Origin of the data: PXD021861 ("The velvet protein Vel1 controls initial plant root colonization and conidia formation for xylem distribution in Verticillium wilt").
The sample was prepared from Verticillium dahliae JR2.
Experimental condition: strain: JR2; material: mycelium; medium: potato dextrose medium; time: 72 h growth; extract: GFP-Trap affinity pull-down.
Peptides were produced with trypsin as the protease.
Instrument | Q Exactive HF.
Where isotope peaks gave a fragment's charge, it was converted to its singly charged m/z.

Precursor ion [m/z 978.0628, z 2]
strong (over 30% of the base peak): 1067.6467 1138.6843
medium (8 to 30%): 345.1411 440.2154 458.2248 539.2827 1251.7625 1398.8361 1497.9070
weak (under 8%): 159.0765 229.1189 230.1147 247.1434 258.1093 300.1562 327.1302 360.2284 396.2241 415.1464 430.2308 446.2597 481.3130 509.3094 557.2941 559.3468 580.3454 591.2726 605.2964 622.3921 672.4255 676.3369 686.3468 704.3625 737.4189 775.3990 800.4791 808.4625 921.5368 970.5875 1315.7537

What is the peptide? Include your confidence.
SAADIVFLAPGLGAIIDALK, 0.99

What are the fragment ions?
b_2 (159.0765), int. DI (229.1189), b_3 (230.1147), int. VF (247.1434), int. AAD (258.1093), int. ADI (300.1562), b_4-H2O (327.1302), b_4 (345.1411), int. IVF (360.2284), int. PGLGA (396.2241), a_5 (430.2308), b_5-H2O (440.2154), y_4 (446.2597), b_5 (458.2248), int. PGLGAI (509.3094), b_6-H2O (539.2827), b_6 (557.2941), y_5 (559.3468), y_6 (672.4255), b_7-H2O (686.3468), b_7 (704.3625), y_10 (970.5875), y_11 (1067.6467), y_12 (1138.6843), y_13 (1251.7625), y_14 (1398.8361), y_15 (1497.9070)

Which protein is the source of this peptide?
Plasma membrane ATPase (BJF96_g5017, A0A2J8C3N6), residues 665 to 684.